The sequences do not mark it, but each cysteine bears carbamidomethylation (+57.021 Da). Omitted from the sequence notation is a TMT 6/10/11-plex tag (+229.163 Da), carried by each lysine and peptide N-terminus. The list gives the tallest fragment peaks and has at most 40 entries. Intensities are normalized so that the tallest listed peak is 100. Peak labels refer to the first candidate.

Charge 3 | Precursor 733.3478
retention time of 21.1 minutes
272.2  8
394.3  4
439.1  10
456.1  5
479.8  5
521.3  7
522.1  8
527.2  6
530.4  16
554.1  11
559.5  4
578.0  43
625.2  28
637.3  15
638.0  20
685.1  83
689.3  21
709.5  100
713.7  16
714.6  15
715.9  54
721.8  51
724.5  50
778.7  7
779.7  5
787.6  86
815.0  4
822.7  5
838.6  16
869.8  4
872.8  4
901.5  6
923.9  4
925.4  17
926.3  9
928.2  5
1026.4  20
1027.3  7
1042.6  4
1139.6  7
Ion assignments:
y2: 272.2
y3: 439.1
y4-H3PO4: 456.1
b8²⁺: 479.8
y5-H3PO4: 527.2
b9²⁺: 530.4
y4: 554.1
b10-H2O²⁺: 578.0
y5: 625.2
b11²⁺: 637.3
y6: 724.5
b14²⁺: 787.6
y7: 838.6
b7: 901.5
y8: 925.4
y8 iso1: 926.3
y9: 1026.4
y9 iso1: 1027.3
b9-NH3: 1042.6
y10: 1139.6
Matches:
1) GTENGVNGTLTSNVADS(ph)PR, 99%
Mods: phosphorylation on S17
Elemental formula: C83[13C]4H146N26[15N]O37P
Error: +0.0 ppm
Matched intensity: 47%
Cleavages seen: 11 of 18
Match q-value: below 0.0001
Protein: Translocating chain-associated membrane protein 1 (TRAM1, Q15629)
Neutral mass: 2197.022 Da
Residues whose order the peaks leave open: G1-N7, P18-R19

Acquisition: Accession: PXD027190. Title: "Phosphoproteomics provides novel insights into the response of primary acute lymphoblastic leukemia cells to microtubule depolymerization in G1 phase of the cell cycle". Sample: Homo sapiens. Experimental condition: strain: ALL-5 primary acute lymphoblastic leukemia cells; material: cells (G1 phase, elutriated); health: acute lymphoblastic leukemia; medium: Iscove's Modified Dulbecco's Medium with supplements; extract: phosphopeptide enriched (TiO2 and Fe-NTA). Peptides were generated by digestion with trypsin. The mass spectrometer used for acquisition was Orbitrap Fusion Lumos. Fragments were measured at unit resolution, so match them within 0.5 m/z.